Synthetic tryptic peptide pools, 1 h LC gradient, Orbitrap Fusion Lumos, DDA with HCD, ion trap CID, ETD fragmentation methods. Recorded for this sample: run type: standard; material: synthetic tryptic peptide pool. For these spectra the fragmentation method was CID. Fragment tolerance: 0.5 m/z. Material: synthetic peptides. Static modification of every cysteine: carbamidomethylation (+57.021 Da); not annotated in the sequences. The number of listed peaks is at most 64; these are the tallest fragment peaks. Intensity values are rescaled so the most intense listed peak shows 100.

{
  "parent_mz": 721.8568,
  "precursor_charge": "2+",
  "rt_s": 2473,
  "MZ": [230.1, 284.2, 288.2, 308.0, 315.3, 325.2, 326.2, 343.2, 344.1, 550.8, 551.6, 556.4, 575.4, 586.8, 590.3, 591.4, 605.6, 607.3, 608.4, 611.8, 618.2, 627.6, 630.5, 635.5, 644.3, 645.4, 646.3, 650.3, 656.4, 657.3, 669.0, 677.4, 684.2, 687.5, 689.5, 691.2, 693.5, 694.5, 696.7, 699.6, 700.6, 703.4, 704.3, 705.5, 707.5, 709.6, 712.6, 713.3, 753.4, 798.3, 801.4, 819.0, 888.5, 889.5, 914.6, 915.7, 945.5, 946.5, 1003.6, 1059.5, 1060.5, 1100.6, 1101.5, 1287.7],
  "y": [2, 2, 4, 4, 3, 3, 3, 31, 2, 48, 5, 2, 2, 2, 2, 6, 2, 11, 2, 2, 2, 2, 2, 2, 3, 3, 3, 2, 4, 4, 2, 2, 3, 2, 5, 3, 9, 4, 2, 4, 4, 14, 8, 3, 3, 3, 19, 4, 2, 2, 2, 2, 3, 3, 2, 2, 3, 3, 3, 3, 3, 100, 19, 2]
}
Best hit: NDIPGPGFYNVIH - almost certain, 99%
Elemental formula: C67H95N17O19; Explained intensity: 60%; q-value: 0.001; Observed mass: 1441.699 Da; Residues the ladder does not order: N1-D2, P6-F8, Y9-I12
Marked peaks:
y5	645.4
y8 +PGF	946.5
y9 +G	1003.6
y10 +P	1100.6
y10++	550.8
y11++ +I	607.3
b2 +ND	230.1
b3 +I	343.2
b8	798.3
b12	1287.7
b3-H2O	325.2
a3	315.3
precursor-H2O++	712.6
y10 M+1	1101.5